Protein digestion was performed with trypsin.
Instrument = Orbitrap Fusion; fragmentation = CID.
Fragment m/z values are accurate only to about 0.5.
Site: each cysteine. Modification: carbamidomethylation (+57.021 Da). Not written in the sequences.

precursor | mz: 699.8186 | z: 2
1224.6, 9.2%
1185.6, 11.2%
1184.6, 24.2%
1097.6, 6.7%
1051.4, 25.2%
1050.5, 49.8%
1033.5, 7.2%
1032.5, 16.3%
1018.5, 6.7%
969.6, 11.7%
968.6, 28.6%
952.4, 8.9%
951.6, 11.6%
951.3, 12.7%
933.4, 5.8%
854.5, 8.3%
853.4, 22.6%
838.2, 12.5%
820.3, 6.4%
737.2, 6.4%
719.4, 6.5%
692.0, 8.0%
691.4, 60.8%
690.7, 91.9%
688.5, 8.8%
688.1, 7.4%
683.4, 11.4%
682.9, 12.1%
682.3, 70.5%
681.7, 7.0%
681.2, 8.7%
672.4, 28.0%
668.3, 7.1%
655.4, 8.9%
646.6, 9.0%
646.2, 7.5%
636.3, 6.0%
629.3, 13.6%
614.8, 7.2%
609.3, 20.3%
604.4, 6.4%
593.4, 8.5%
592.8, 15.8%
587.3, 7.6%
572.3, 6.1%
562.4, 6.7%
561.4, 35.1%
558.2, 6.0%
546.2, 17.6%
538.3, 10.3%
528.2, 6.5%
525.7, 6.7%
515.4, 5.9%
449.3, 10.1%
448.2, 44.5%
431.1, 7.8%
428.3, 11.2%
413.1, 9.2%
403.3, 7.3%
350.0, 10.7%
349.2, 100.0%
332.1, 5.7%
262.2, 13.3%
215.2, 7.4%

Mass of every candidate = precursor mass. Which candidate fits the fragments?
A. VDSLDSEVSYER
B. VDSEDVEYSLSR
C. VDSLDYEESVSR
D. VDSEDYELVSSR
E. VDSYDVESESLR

D (VDSEDYELVSSR). Matched b and y fragment ions: 5 for A, 10 for B, 8 for C, 17 for D and 5 for E.

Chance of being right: 0.99
Labelled peaks:
b2 215.2
y2 262.2
y3-NH3 332.1
y3 349.2
y3+i 350.0
a4 403.3
b4-H2O 413.1
b4 431.1
y4 448.2
y4+i 449.3
b5-H2O 528.2
b5 546.2
y5 561.4
y5+i 562.4
y10^2 592.8
y6-H2O 672.4
prec-H2O^2 690.7
b7-H2O 820.3
b7 838.2
y7 853.4
y7+i 854.5
b8-H2O 933.4
b8 951.3
y8 968.6
y8+i 969.6
b9-H2O 1032.5
b9 1050.5
b9+i 1051.4
y9 1097.6
y10 1184.6
y10+i 1185.6
b11 1224.6